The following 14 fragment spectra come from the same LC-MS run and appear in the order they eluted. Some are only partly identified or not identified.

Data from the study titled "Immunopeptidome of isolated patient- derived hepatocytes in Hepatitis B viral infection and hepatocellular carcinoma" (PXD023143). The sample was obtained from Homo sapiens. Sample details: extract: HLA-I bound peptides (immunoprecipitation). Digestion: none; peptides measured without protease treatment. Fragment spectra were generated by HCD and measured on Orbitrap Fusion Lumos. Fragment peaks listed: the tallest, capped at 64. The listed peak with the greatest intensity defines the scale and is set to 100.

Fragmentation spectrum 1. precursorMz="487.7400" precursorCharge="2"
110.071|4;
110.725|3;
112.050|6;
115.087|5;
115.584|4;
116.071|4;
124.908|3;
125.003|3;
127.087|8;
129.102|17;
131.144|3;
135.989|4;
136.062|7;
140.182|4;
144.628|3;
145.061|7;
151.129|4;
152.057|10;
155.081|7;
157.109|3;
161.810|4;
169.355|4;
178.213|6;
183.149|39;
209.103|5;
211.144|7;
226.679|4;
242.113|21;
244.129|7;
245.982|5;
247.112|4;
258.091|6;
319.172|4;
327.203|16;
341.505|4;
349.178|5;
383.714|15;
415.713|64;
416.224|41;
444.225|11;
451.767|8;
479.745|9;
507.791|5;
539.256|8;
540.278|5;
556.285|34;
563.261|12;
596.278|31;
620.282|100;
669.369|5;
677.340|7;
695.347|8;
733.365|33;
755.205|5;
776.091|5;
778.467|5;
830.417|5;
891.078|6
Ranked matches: not identified

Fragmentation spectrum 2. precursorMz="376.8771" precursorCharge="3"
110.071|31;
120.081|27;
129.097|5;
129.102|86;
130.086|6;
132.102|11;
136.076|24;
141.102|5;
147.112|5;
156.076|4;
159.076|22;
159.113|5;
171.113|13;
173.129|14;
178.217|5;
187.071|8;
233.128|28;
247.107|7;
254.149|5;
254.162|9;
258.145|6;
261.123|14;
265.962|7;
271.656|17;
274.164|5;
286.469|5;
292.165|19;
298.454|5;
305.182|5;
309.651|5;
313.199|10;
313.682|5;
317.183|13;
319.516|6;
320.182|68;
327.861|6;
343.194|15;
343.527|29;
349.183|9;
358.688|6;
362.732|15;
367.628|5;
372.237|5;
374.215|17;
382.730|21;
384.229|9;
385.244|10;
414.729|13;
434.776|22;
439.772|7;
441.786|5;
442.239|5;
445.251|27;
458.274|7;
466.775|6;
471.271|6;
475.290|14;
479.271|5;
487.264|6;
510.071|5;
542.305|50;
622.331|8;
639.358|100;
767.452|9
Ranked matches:
* TPYKPPAGRAA | 95%
Cleavages seen: 6 of 10
Protein: Myogenesis-regulating glycosidase (MYORG, Q6NSJ0)
Protein's organism: Homo sapiens
Assigned peaks:
- imm. Y, 136.076
- a2, 171.113
- y6^2+, 271.656
- y7^2+, 320.182
- y10^3+, 343.194
- y4, 374.215
- y8^2+, 384.229
- y5, 445.251
- int. PPAGR, 479.271
- y6, 542.305
- y7-NH3, 622.331
- y7, 639.358
- y8, 767.452

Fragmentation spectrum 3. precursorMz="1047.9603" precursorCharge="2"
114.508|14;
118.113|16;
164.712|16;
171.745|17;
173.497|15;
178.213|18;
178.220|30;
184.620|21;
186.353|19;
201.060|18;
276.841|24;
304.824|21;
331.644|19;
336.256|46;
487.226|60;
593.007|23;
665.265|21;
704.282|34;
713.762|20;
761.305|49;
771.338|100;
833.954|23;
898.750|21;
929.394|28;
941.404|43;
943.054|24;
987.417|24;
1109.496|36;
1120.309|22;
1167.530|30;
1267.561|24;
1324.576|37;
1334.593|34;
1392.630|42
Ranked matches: no confident match

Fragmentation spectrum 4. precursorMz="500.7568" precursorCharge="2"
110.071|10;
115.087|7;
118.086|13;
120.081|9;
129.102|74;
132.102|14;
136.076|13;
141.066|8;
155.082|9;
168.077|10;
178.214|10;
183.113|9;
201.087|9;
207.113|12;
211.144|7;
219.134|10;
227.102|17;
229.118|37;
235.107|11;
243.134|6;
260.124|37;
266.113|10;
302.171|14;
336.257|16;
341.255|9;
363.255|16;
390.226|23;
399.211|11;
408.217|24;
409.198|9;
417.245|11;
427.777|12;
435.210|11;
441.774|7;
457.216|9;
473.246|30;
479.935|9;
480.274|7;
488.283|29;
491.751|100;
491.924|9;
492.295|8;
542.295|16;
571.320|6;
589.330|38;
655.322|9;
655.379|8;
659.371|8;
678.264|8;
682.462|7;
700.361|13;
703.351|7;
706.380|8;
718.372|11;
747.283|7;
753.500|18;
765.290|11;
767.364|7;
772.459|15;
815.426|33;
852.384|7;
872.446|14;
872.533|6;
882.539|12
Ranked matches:
* QGPETAREL | 99%
Cleavages seen: 7 of 8
Protein: Glycerol-3-phosphate dehydrogenase [NAD(+)], cytoplasmic (GPD1, P21695)
Protein's organism: Homo sapiens
Assigned peaks:
- y1, 132.102
- b2-H2O, 168.077
- y2-H2O, 243.134
- b3-NH3, 266.113
- y7-H2O^2+, 399.211
- y7^2+, 408.217
- y3, 417.245
- b8^2+, 435.210
- y4, 488.283
- prec-H2O^2+, 491.751
- y5-H2O, 571.320
- y5, 589.330
- y6-H2O, 700.361
- y6, 718.372
- y7, 815.426
- b8-NH3, 852.384
- y8, 872.446
Probable co-eluting peptide: KVIKNVAEV (2+), giving y1 118.086, b3 341.255, y6 659.371, b6 682.462, b7 753.500, y7 772.459, b8 882.539

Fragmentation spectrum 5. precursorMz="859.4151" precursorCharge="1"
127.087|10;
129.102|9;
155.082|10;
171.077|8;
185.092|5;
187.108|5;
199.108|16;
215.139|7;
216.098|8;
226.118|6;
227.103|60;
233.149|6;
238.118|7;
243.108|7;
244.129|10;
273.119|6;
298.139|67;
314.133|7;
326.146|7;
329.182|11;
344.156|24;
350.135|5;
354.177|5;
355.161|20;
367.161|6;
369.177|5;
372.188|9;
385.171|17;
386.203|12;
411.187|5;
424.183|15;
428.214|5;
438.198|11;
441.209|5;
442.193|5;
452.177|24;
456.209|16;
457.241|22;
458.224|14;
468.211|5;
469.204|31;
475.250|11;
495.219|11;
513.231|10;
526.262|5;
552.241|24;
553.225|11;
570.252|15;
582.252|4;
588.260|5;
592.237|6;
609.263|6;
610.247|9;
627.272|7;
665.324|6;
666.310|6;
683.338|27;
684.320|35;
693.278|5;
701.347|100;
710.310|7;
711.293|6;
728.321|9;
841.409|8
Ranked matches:
* ASPEAGNTL | 98%
Cleavages seen: 6 of 8
Protein: Anaphase-promoting complex subunit 2 (ANAPC2, Q9UJX6)
Protein's organism: Homo sapiens
Assigned peaks:
- int. SP, 185.092
- int. PE-CO, 199.108
- y2-H2O, 215.139
- int. NT, 216.098
- int. PE, 227.103
- y2, 233.149
- int. AGN, 243.108
- int. GNT, 273.119
- int. PEA, 298.139
- int. SPE, 314.133
- y3-H2O, 329.182
- int. AGNT, 344.156
- int. PEAG, 355.161
- b4-H2O, 367.161
- b4, 385.171
- y4-H2O, 386.203
- a5, 428.214
- b5-H2O, 438.198
- b5, 456.209
- y5-H2O, 457.241
- y5-NH3, 458.224
- int. PEAGN, 469.204
- y5, 475.250
- b6-H2O, 495.219
- b6, 513.231
- int. PEAGNT, 570.252
- b7-H2O, 609.263
- b7-NH3, 610.247
- b7, 627.272
- y7-H2O, 683.338
- y7-NH3, 684.320
- y7, 701.347
- b8-H2O, 710.310
- b8-NH3, 711.293
- b8, 728.321
- prec-H2O, 841.409

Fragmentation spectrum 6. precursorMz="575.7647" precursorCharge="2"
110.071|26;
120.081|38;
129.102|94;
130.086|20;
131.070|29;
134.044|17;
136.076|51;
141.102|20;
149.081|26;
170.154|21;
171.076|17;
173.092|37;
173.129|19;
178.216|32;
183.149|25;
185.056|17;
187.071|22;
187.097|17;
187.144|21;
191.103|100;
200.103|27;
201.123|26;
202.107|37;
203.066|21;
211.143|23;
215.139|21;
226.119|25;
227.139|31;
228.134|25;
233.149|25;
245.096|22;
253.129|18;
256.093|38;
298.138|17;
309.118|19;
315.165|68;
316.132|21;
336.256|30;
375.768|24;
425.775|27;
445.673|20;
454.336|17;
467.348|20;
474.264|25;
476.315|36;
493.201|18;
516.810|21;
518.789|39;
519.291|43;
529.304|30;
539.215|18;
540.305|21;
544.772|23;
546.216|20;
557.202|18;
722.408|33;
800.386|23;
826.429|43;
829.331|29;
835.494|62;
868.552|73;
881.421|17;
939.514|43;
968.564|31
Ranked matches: not identified

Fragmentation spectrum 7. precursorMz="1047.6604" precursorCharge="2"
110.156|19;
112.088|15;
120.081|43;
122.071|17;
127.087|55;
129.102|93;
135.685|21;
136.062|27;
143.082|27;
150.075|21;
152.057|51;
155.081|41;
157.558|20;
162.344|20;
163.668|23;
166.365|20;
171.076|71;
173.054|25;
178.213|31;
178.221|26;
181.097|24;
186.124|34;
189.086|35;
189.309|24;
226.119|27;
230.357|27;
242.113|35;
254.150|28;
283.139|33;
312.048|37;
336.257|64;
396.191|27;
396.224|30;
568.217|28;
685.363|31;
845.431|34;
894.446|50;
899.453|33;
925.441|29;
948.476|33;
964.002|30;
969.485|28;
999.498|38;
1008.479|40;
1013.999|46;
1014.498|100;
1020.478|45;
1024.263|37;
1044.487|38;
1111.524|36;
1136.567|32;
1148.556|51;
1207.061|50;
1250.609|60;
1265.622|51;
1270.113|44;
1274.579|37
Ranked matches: unknown

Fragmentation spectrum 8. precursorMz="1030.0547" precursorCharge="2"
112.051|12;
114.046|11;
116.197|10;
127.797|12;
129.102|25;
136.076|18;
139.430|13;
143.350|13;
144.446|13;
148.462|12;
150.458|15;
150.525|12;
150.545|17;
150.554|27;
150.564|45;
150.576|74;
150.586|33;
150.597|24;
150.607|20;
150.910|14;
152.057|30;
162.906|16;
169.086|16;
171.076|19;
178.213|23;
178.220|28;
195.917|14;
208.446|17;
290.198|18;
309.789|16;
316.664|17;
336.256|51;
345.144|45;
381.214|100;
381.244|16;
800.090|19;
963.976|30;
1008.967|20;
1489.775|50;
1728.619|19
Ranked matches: not identified

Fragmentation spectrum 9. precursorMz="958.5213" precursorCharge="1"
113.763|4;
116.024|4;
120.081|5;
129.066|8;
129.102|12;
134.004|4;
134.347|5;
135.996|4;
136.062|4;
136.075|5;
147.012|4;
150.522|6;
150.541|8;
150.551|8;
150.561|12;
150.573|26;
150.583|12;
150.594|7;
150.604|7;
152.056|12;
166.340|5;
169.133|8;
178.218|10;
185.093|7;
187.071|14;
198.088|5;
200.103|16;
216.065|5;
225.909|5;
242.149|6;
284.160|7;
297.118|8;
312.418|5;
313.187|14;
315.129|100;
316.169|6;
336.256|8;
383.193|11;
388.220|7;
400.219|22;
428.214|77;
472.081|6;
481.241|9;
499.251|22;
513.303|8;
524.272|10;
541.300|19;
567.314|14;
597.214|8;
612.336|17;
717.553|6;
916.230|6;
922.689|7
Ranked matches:
* DAQLIAQSI | 85%
Cleavages seen: 5 of 8
Assigned peaks:
- b2, 187.071
- int. AQ, 200.103
- int. QL, 242.149
- int. AQL, 313.187
- b3, 315.129
- y4-H2O, 400.219
- b4, 428.214
- y5-H2O, 513.303
- b5-NH3, 524.272
- b5, 541.300
- b6, 612.336

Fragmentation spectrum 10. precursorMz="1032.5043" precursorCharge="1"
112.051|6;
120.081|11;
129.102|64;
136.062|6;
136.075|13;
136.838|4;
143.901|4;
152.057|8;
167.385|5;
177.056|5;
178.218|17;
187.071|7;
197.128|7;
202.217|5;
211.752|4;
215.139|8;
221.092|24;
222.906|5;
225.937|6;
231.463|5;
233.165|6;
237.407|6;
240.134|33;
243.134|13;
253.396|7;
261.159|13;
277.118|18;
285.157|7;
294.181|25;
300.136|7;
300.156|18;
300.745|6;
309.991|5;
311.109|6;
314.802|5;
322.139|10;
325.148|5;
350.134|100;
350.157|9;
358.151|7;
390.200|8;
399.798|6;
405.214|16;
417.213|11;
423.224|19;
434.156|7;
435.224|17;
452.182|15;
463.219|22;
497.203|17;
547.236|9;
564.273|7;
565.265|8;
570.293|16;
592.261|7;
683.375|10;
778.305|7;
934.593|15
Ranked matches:
* YGEIFEKF | 90%
Cleavages seen: 5 of 7
Protein: NADH dehydrogenase [ubiquinone] 1 subunit C2 (NDUFC2, O95298)
Protein's organism: Homo sapiens
Assigned peaks:
- imm. F, 120.081
- imm. Y, 136.075
- b2, 221.092
- y2, 294.181
- int. GEI, 300.156
- a3, 322.139
- b3, 350.134
- int. EIF, 390.200
- y3-H2O, 405.214
- y3, 423.224
- a4, 435.224
- b4, 463.219
- y4, 570.293
- y5, 683.375

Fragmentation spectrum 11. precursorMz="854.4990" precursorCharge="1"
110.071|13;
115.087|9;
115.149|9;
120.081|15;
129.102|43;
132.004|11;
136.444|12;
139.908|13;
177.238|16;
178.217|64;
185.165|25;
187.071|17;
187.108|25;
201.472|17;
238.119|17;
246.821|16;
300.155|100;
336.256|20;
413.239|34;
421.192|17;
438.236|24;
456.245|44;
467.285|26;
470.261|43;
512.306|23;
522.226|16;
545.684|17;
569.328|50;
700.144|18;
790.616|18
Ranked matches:
* DALLVGVPA | 95%
Cleavages seen: 6 of 8
Protein: Guanine nucleotide-binding protein G(I)/G(S)/G(O) subunit gamma-10 (GNG10, P50151)
Protein's organism: Homo sapiens
Assigned peaks:
- b2, 187.071
- y2, 187.108
- b3, 300.155
- b4, 413.239
- b5, 512.306
- b6, 569.328

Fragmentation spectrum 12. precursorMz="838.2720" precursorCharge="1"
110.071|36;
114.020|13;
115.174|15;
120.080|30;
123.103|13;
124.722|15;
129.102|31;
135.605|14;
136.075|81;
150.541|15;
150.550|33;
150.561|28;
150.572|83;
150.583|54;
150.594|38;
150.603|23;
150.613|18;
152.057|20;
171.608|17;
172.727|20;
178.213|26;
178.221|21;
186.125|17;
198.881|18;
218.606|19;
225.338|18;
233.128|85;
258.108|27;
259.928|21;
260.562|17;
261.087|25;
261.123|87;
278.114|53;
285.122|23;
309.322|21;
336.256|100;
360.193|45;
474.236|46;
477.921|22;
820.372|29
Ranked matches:
* CPCPGCGMA | 50%
Assigned peaks:
- y3, 278.114

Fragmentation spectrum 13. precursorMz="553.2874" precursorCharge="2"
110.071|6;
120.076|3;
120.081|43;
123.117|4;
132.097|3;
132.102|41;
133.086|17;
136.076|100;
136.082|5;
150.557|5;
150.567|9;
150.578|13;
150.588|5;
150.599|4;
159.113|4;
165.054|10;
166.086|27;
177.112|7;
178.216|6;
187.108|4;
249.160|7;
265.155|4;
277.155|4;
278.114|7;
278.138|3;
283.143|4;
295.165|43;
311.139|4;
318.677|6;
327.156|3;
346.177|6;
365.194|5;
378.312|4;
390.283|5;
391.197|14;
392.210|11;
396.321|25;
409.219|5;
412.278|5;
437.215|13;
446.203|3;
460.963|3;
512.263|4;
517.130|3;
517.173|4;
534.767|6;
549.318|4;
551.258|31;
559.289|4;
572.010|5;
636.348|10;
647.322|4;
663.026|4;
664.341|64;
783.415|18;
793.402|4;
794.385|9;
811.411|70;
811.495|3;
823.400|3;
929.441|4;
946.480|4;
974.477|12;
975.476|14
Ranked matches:
* DALHNLFYI | 90%
Cleavages seen: 5 of 8
Protein: Mismatch repair endonuclease PMS2 (PMS2, P54278)
Protein's organism: Homo sapiens
Assigned peaks:
- imm. H, 110.071
- imm. F, 120.081
- y1, 132.102
- imm. Y, 136.076
- y2-H2O, 277.155
- int. FY-CO, 283.143
- y2, 295.165
- int. FY, 311.139
- int. LHN, 365.194
- a4, 409.219
- b4, 437.215
- int. HNLF, 512.263
- b5, 551.258
- a6, 636.348
- b6-NH3, 647.322
- b6, 664.341
- a7, 783.415
- b7-H2O, 793.402
- b7-NH3, 794.385
- b7, 811.411
- a8, 946.480
- b8, 974.477
- b8 isotope, 975.476

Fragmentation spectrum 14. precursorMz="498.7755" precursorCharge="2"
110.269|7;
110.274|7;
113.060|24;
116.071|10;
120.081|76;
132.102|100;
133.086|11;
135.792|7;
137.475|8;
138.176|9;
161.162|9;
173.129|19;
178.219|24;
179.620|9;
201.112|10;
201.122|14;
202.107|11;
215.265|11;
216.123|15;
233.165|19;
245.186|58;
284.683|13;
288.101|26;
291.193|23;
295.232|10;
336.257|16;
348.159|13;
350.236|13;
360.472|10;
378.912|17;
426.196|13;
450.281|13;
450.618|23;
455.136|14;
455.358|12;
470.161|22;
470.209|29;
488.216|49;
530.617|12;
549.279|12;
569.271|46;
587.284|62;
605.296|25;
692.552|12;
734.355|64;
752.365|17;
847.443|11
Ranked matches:
* SLM(+15.99)GTVFLL | 90%
Cleavages seen: 5 of 8
Protein: Sphingomyelin synthase-related protein 1 (SAMD8, Q96LT4)
Protein's organism: Homo sapiens
Assigned peaks:
- imm. F, 120.081
- y1, 132.102
- a2, 173.129
- b2, 201.122
- y2, 245.186
- b3, 348.159
- b5-H2O, 488.216
- b6-H2O, 587.284
- b6, 605.296
- b7-H2O, 734.355
- b7, 752.365
- b8-H2O, 847.443